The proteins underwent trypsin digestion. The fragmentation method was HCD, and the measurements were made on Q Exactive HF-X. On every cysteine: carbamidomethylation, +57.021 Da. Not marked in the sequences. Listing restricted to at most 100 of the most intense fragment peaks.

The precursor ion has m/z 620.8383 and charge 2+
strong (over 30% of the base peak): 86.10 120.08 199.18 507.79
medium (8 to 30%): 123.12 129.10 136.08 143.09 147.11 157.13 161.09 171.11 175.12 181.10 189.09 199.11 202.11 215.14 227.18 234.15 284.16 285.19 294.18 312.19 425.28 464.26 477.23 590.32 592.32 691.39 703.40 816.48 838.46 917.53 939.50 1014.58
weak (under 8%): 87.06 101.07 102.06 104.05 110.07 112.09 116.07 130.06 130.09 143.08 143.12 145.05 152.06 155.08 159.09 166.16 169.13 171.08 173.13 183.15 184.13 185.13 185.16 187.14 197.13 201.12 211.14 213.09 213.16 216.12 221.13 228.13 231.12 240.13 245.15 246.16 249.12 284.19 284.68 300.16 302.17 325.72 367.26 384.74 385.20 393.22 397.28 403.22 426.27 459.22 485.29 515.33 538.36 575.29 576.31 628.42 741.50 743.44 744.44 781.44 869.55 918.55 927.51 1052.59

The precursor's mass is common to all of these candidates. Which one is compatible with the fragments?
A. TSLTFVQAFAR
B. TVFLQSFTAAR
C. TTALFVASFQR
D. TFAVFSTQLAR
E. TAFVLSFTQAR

Pick A, TSLTFVQAFAR. Matches among the b and y ions: 12 for A, 3 for B, 1 for C, 3 for D and 2 for E.

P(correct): 0.99
Peak identities: imm L/I = 86.10, imm Q = 101.07, imm R-NH3 = 112.09, imm F = 120.08, a2+ = 161.09, b2-H2O+ = 171.08, y1+ = 175.12, b2+ = 189.09, y2+ = 246.16, b3-H2O+ = 284.16, b3+ = 302.17, b4-H2O+ = 385.20, y3+ = 393.22, b4+ = 403.22, y4+ = 464.26, y5-NH3+ = 575.29, y5+ = 592.32, y6+ = 691.39, y7+ = 838.46, y8+ = 939.50, y9+ = 1052.59